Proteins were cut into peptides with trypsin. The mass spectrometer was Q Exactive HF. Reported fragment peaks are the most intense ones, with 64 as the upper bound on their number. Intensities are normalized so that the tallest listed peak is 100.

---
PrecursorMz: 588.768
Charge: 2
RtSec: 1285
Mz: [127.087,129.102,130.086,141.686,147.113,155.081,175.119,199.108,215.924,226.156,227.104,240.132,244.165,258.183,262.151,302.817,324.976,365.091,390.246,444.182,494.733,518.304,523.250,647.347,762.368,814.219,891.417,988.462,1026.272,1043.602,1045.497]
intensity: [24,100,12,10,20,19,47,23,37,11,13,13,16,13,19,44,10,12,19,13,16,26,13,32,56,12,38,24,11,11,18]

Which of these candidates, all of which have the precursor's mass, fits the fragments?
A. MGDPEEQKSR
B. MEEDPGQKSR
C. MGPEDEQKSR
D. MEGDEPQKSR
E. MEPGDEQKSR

The peptide is MGPEDEQKSR (C). b and y ion matches: 9 for A, 6 for B, 11 for C, 6 for D and 8 for E.

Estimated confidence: very strong
Identified fragments: {"127.087": "internal GP-CO", "155.081": "internal GP", "175.119": "y(1)", "199.108": "internal PE-CO", "227.104": "internal PE", "262.151": "y(2)", "390.246": "y(3)", "494.733": "y(8)^2+", "518.304": "y(4)", "523.250": "y(9)^2+", "647.347": "y(5)", "762.368": "y(6)", "891.417": "y(7)", "988.462": "y(8)", "1045.497": "y(9)"}